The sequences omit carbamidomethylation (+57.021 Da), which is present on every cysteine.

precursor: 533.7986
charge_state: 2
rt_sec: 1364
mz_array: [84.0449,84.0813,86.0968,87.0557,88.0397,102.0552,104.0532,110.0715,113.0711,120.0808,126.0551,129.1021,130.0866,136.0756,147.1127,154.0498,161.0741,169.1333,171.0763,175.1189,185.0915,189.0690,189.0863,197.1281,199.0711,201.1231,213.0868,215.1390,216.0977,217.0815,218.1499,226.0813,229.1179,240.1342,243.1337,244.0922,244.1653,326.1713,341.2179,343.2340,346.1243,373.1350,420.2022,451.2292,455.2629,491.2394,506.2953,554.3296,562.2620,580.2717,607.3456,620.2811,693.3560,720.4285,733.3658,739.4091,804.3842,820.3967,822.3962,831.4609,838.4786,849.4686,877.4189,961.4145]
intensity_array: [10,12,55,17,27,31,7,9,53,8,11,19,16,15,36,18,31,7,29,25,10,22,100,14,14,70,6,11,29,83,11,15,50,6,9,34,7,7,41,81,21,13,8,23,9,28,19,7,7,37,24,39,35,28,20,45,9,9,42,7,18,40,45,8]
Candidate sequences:
#1 DLVGQVNPPK (prob. 0.99)
PTMs: none
Formula: C47H79N13O15
Calculated mass: 1065.5819 Da
Share of listed intensity explained: 27%
Bond coverage: 7 of 9
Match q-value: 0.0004
Protein match: Myosin heavy chain (NEZAVI_LOCUS9245, A0A9P0HDU6)
Location: 80-89
Protein's organism: Nezara viridula
Peak annotations:
147.11: y1
244.17: y2
341.22: y3
455.26: y4
554.33: y5
739.41: y7
838.48: y8
229.12: b2
129.10: y1-18
130.09: y1-17
88.04: a1
201.12: a2
84.04: Q-17 immonium
84.08: K-17 immonium
86.10: L/I immonium
87.06: N immonium
Further peaks fit a co-eluting peptide: GMGSLEAMNR (2+), giving y1 175.12, b2 189.07, y3 420.20, y4 491.24, y5 620.28, y6 733.37, y7 820.40, y8 877.42

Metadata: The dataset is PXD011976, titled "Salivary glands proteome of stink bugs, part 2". Source species: Nezara viridula. Sample details: material: salivary glands; sex and stage: mature female; extract: soluble protein extract, trypsin digest. The proteins had been digested by trypsin. Mass spectrometer used: Q Exactive Plus.